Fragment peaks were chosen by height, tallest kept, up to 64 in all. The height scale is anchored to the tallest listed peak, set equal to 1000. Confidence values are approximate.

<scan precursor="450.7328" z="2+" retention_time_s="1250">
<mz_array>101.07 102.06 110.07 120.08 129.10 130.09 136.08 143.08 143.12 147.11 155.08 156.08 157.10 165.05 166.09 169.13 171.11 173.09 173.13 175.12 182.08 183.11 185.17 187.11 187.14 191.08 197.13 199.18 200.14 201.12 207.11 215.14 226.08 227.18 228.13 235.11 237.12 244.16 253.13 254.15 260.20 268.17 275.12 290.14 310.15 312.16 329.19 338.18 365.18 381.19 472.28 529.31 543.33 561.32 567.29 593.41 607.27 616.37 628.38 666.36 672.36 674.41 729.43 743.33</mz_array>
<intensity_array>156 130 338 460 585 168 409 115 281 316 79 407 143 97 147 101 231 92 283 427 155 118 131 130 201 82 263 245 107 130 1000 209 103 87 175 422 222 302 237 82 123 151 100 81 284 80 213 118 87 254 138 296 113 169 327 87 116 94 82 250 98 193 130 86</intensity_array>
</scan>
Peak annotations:
- 156.08: y1
- 253.13: y2
- 310.15: y3
- 381.19: y4
- 567.29: y6
- 666.36: y7
- 235.11: b2
- 207.11: a2
- 228.13: internal-VAG
- 110.07: immonium H
- 120.08: immonium F
Proposed peptide: SFVSVAGPH
P(correct): 0.99
Could also be: -
Modifications: none
Monoisotopic mass: 899.4501 Da
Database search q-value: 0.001
Observed mass: 899.451 Da

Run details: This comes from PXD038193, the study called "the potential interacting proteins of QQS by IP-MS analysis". The origin of the sample is Arabidopsis thaliana. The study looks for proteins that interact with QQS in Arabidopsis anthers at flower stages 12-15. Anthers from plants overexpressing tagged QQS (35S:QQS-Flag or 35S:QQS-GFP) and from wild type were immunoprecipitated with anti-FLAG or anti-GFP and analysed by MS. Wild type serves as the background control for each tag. The sample: material: anthers; time: flower stage 12-15; genotype: QQS overexpression (35S:QQS-Flag); extract: anti-FLAG immunoprecipitation. Protease: trypsin. Instrument used: LTQ. Fragmentation used: HCD.